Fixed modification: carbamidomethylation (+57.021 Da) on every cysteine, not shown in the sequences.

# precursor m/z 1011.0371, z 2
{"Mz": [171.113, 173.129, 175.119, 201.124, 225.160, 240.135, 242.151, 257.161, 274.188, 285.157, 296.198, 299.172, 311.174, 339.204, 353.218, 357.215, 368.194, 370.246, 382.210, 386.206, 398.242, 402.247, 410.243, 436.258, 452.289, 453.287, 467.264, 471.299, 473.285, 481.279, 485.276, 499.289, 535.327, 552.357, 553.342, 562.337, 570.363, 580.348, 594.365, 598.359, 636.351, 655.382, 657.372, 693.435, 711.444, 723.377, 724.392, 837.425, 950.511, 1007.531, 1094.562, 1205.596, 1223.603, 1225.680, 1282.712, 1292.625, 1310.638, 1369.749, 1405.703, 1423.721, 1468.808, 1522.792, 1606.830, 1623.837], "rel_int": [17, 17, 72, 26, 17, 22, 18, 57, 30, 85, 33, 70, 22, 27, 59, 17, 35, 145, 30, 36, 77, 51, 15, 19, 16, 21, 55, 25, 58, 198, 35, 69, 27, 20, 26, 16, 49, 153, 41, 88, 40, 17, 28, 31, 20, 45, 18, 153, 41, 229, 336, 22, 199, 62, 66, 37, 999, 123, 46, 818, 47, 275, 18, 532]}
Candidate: LGAGVTVISESGINSYAQVR
Estimated confidence: high, 99%
Chemical formula: C87H145N25O30
Matched intensity: 84%
Order taken from the database: L1-G2
Matched peaks:
b2	171.113
VT-CO internal	173.129
y1	175.119
VT internal	201.124
b3	242.151
y2-NH3	257.161
y2	274.188
GIN internal	285.157
b4	299.172
GVTV internal	357.215
a5	370.246
b5	398.242
y3	402.247
y4	473.285
b6-H2O	481.279
b6	499.289
a7	570.363
b7-H2O	580.348
b7	598.359
y5	636.351
b8-H2O	693.435
b8	711.444
y6	723.377
y7	837.425
y8	950.511
y9	1007.531
y10	1094.562
y11-H2O	1205.596
y11	1223.603
y12-H2O	1292.625
y12	1310.638
y13-H2O	1405.703
y13	1423.721
y14	1522.792
y15	1623.837

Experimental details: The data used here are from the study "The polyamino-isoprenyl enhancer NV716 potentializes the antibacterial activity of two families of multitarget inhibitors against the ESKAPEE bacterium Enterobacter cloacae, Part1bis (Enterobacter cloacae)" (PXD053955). The sample was sourced from Enterobacter cloacae. Recorded for this sample: strain: ATCC 23355; material: cell lysate; extract: streptavidin enrichment of click-labelled proteins. The proteins were cleaved with trypsin. Note that the instrument was Q Exactive Plus. Charge deconvolution was applied to those fragments whose charge was readable.